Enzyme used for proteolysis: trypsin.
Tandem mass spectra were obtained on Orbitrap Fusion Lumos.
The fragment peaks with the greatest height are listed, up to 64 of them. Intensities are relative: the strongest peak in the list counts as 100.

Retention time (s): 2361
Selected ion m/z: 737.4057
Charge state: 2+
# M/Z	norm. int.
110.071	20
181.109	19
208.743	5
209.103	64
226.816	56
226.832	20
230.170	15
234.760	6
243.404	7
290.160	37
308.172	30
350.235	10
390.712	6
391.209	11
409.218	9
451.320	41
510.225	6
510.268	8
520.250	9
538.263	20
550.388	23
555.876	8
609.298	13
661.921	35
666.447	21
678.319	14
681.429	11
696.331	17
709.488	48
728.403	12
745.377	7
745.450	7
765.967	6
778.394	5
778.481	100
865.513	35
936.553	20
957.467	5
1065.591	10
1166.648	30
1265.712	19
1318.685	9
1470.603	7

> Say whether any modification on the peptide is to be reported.
Yes. Modification(s): a TMTpro tag on K11.

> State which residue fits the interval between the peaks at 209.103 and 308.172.
A difference of 99.069 is observed; it matches valine (V), residue mass 99.068.

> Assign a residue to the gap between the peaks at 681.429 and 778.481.
The spacing comes out at 97.052. That corresponds to proline (P), residue mass 97.053.

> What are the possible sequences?
HAVTEASPMVK[TMTpro]
Assignment confidence: high

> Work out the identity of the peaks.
[(778.481, "y4"), (209.103, "b2"), (451.320, "y1"), (290.160, "b3-H2O"), (865.513, "y5"), (1166.648, "y8"), (308.172, "b3"), (550.388, "y2"), (110.071, "immonium H"), (936.553, "y6"), (538.263, "b5"), (1265.712, "y9"), (181.109, "a2"), (696.331, "b7"), (678.319, "b7-H2O"), (609.298, "b6"), (728.403, "p-H2O++"), (391.209, "b4-H2O"), (681.429, "y3"), (1065.591, "y7"), (409.218, "b4"), (520.250, "b5-H2O"), (510.268, "a5")]

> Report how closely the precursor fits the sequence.
That is an error of -0.9 ppm, since the calculated m/z is 737.4064.

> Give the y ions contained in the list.
y1, y2, y3, y4, y5, y6, y7, y8 and y9.

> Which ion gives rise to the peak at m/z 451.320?
The m/z 451.320 peak is y1, meaning the last residue (K), charge 1+.

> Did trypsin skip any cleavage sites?
No, none.